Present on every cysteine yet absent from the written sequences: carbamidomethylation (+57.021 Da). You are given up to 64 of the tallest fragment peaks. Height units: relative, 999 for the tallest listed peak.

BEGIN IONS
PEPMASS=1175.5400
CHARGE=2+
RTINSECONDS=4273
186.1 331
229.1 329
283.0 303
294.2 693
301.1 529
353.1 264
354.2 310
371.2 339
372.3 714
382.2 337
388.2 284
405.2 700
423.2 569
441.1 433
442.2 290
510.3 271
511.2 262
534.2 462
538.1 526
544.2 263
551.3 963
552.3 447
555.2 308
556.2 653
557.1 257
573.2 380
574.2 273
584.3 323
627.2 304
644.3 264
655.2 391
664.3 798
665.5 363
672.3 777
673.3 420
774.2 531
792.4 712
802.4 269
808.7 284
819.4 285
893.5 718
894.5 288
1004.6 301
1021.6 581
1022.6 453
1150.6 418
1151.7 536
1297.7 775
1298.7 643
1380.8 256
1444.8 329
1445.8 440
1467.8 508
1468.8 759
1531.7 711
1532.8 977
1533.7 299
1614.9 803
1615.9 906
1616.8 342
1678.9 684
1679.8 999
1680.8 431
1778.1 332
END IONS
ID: AGGANSN[+0.9840]VFSM[+15.9949]FEQTQIQEFK
Est. probability: 50%
Could also be: AGGAN[+0.9840]SNVFSM[+15.9949]FEQTQIQEFK (40%)
The site of the modification is ambiguous.
Species: Homo sapiens
Matched peaks under the best match: 294.2 y2 +FK, 423.2 y3 +E, 551.3 y4 +Q, 664.3 y5 +I, 792.4 y6 +Q, 893.5 y7 +T, 1021.6 y8 +Q, 1150.6 y9 +E, 1297.7 y10 +F, 1444.8 y11 +M[+15.9949], 1531.7 y12 +S, 1678.9 y13 +F, 186.1 b3 +AGG, 371.2 b5 +AN, 573.2 b7 +SN[+0.9840], 672.3 b8 +V, 819.4 b9 +F, 353.1 b5-H2O, 555.2 b7-H2O, 556.2 b7-NH3, 802.4 b9-NH3, 644.3 a8, 552.3 y4 isotope, 557.1 b7-NH3 isotope, 665.5 y5 isotope, 673.3 b8 isotope, 894.5 y7 isotope, 1022.6 y8 isotope, 1298.7 y10 isotope

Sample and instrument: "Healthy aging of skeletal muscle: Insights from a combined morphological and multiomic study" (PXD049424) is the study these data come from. The sample was prepared from Homo sapiens. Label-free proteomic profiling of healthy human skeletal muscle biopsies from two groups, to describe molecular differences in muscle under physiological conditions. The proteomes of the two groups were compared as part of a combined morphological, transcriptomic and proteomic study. Recorded for this sample: material: skeletal muscle biopsy; clinical group: healthy (no neuromuscular disorder); extract: whole tissue protein lysate, tryptic digest. Protein cleavage by trypsin. Spectra were acquired by HCD fragmentation; the instrument was Orbitrap Fusion Lumos. MS2 resolution: low (0.5 m/z tolerance).